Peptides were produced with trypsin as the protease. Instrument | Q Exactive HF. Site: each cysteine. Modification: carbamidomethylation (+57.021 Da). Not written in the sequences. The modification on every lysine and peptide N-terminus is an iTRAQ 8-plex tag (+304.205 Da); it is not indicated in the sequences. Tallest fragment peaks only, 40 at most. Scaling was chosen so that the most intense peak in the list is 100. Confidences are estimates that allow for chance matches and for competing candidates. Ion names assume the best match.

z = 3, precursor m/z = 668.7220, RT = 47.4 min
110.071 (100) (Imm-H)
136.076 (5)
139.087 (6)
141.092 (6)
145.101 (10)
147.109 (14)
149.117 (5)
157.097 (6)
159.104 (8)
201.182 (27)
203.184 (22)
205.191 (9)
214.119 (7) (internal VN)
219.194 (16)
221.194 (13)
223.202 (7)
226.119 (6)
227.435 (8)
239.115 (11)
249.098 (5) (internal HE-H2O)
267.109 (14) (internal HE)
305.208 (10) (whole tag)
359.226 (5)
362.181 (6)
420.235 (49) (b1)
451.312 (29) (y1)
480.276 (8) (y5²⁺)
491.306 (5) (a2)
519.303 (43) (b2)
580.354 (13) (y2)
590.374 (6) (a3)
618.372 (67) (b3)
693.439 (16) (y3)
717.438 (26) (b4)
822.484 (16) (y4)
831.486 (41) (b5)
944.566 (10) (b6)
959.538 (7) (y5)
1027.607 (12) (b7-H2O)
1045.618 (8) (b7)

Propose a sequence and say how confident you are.
DVVVNLTHELEK, 99%

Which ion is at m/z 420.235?
What appears at m/z 420.235 is b1, namely the first residue (D), charge 1+.